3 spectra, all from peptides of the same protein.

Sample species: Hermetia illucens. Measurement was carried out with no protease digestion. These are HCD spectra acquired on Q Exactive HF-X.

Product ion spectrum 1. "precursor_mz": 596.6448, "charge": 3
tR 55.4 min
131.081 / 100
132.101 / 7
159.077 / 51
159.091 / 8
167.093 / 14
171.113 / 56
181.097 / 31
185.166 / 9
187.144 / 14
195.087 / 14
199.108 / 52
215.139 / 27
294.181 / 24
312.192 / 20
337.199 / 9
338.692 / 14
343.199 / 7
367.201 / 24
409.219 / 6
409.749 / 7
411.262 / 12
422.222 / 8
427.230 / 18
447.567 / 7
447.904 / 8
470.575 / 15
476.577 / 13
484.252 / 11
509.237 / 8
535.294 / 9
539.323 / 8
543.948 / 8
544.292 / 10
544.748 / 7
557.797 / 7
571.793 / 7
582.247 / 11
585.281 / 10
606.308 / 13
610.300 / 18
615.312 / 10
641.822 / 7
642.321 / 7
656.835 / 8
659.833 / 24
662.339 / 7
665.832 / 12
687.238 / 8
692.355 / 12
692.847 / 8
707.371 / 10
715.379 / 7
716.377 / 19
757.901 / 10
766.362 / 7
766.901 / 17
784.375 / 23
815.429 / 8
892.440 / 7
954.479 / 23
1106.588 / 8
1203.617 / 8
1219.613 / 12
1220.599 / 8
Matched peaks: 131.081 [a2] | 132.101 [y1] | 159.077 [b2] | 159.091 [imm(W)] | 294.181 [internal-PTL-H2O] | 312.192 [internal-PTL] | 409.219 [y4-H2O] | 411.262 [internal-PTLV] | 427.230 [y4] | 484.252 [y5] | 610.300 [y13^2+] | 659.833 [y14^2+] | 707.371 [y15-H2O^2+] | 716.377 [y15^2+] | 757.901 [y16-H2O^2+] | 766.362 [y8-H2O] | 766.901 [y16^2+] | 784.375 [y8] | 815.429 [y17^2+] | 954.479 [y10] | 1219.613 [y13]
ID: SAPTLVAGHGLGGWGHSAL, probability 0.99

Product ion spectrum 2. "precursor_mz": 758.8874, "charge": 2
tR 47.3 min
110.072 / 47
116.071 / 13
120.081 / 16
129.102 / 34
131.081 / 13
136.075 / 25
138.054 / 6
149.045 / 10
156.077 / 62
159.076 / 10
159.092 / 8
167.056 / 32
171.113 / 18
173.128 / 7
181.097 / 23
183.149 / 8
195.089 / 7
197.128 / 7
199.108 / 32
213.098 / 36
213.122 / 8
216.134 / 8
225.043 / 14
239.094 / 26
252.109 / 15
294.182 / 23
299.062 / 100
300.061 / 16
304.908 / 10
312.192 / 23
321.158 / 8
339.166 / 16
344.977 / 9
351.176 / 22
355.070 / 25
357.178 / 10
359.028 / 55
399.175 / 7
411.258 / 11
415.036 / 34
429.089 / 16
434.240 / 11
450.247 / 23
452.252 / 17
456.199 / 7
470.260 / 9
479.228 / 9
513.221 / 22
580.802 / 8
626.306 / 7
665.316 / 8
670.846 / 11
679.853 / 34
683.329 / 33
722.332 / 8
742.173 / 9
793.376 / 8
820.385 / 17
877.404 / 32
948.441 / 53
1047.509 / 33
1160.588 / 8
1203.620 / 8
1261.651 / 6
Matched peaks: 110.072 [imm(H)] | 131.081 [a2] | 156.077 [y1] | 159.076 [b2] | 159.092 [imm(W)] | 171.113 [internal-VA] | 181.097 [internal-PT-H2O] | 195.089 [y2-H2O] | 199.108 [internal-PT] | 213.098 [y2] | 252.109 [internal-GHG] | 294.182 [internal-PTL-H2O] | 312.192 [internal-PTL] | 339.166 [b4-H2O] | 357.178 [b4] | 399.175 [y3] | 411.258 [internal-PTLV] | 452.252 [b5-H2O] | 456.199 [y4] | 470.260 [b5] | 513.221 [y5] | 580.802 [y12^2+] | 626.306 [y6] | 670.846 [y14-H2O^2+] | 679.853 [y14^2+] | 683.329 [y7] | 820.385 [y8] | 877.404 [y9] | 948.441 [y10] | 1047.509 [y11] | 1160.588 [y12] | 1261.651 [y13]
ID: SAPTLVAGHGLGGWGH, probability 0.99

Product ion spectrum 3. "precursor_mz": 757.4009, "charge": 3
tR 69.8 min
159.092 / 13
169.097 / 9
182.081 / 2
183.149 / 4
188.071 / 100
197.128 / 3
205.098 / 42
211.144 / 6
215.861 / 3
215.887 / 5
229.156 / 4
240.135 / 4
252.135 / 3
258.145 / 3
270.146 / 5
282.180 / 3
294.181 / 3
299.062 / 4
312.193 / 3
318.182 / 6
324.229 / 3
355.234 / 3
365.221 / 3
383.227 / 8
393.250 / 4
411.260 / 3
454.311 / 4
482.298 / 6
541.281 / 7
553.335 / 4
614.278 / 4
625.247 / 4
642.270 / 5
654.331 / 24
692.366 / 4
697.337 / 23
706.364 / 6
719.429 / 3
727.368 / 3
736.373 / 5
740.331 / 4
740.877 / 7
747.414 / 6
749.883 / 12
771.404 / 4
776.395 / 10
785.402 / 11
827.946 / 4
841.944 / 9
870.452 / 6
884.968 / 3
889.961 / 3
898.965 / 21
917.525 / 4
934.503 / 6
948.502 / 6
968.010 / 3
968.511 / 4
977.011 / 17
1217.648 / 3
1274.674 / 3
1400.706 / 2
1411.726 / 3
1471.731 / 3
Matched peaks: 159.092 [imm(W)] | 169.097 [b2] | 205.098 [y1] | 252.135 [b3-H2O] | 270.146 [b3] | 294.181 [internal-PTL-H2O] | 312.193 [internal-PTL] | 318.182 [y2] | 355.234 [a4] | 365.221 [b4-H2O] | 383.227 [b4] | 411.260 [internal-PTLV] | 482.298 [b5] | 553.335 [b6] | 706.364 [b15^2+] | 740.877 [b16-H2O^2+] | 747.414 [b8] | 749.883 [b16^2+] | 776.395 [b17-H2O^2+] | 785.402 [b17^2+] | 841.944 [b18^2+] | 870.452 [b19^2+] | 889.961 [b20-H2O^2+] | 898.965 [b20^2+] | 917.525 [b10] | 948.502 [b21^2+] | 968.010 [b22-H2O^2+] | 968.511 [b22-H2O^2+ M+1] | 977.011 [b22^2+] | 1217.648 [b13] | 1274.674 [b14] | 1411.726 [b15]
ID: APTLVAGHGLGGWGHSALGGVGLW, probability 0.99

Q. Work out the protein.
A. Uncharacterized protein (HERILL_LOCUS4017, A0A7R8YQ07).

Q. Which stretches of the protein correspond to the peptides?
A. SAPTLVAGHGLGGWGH (71-86), SAPTLVAGHGLGGWGHSAL (71-89), APTLVAGHGLGGWGHSALGGVGLW (72-95).

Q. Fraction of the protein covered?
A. Of 101 residues, they cover 25 (25%).